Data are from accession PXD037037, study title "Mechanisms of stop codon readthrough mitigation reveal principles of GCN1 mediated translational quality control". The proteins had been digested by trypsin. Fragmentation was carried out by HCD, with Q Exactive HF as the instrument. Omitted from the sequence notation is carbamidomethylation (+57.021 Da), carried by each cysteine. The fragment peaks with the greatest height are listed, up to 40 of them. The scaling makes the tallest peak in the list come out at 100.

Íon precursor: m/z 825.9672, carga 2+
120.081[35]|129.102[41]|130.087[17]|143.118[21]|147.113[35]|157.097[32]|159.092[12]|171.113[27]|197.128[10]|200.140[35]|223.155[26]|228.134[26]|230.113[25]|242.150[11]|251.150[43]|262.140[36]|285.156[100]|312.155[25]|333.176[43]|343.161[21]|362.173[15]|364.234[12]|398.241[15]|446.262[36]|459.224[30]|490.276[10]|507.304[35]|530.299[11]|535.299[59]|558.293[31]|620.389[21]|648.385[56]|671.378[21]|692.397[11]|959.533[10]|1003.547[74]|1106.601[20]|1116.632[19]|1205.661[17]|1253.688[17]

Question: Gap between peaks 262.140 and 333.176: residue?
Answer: Difference 71.036, in line with alanine (A) (residue mass 71.037).

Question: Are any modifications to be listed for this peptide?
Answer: No, nothing to report.

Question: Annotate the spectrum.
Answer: y1 147.113 | y2 262.140 | y3 333.176 | y4 446.262 | y6 692.397 | y9 1003.547 | y10 1116.632 | y11 1253.688 | b2 157.097 | b3 285.156 | b4 398.241 | b5 535.299 | b6 648.385 | b9 959.533 | b10 1106.601 | b11 1205.661 | y1-NH3 130.087 | a2 129.102 | a5 507.304 | a6 620.389 | internal PV 197.128 | internal VQ-CO 200.140 | internal IH-CO 223.155 | internal VQ 228.134 | internal QI 242.150 | internal IH 251.150 | internal PVD 312.155 | internal VDF 362.173 | internal IHL 364.234 | internal PVDF 459.224 | internal PVDFV 558.293 | internal PVDFVI 671.378 | imm. F 120.081

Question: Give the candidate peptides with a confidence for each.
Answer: GVQIHLPVDFVIADK
How sure: 99%

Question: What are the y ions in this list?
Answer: y1, y2, y3, y4, y6, y9, y10 and y11.

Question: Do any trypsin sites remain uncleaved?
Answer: The peptide contains none.

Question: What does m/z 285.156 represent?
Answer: Ion: b3. m/z: 285.156. Corresponds to the first 3 residues (GVQ), charge 1+.